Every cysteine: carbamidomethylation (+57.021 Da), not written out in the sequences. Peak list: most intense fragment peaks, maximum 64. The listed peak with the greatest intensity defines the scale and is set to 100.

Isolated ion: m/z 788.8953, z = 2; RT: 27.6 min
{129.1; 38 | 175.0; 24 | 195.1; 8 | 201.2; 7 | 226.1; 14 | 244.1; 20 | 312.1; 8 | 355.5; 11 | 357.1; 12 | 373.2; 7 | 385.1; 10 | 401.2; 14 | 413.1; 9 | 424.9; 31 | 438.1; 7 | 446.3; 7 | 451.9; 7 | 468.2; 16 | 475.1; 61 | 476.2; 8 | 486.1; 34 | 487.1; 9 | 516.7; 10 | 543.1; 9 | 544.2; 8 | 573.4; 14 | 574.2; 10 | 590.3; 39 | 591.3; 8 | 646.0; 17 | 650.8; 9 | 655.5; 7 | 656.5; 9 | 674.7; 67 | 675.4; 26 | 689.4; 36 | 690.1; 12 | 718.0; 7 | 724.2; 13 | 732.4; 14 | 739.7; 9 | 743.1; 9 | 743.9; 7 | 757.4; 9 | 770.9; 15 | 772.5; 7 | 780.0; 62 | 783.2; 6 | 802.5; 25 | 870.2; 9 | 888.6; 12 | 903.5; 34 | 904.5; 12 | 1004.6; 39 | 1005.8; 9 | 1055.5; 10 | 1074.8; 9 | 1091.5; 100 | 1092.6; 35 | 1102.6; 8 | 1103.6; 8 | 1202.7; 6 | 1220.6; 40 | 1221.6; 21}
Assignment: IDKESTTIVDGAGDR (0.99)
PTMs: none | Elemental formula: C64H109N19O27 | Matched intensity: 65% | Bond coverage: 11 of 14 | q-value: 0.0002 | Organism: Methylorubrum extorquens
Assignments: y1 at 175.0, y5 at 475.1, y6 at 590.3, y7 at 689.4, y8 at 802.5, y9 at 903.5, y10 at 1004.6, y11 at 1091.5, y12 at 1220.6, y13++ at 674.7, y14++ at 732.4, b3 at 357.1, b4 at 486.1, b5 at 573.4, b8 at 888.6, b10 at 1102.6, y4-NH3 at 401.2, b4-H2O at 468.2, b6-H2O at 656.5, b7-H2O at 757.4, a2 at 201.2, parent-H2O++ at 780.0, y5 isotope at 476.2, b4 isotope at 487.1, y6 isotope at 591.3, y9 isotope at 904.5, y11 isotope at 1092.6, y12 isotope at 1221.6

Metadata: The sample under study is from Methylorubrum extorquens PA1. Recorded for this sample: strain: PA1; material: bacterial cells. The protein sample was treated with trypsin for digestion. Setup: Orbitrap Fusion, HCD. The fragment scans are low resolution (about ±0.5 m/z).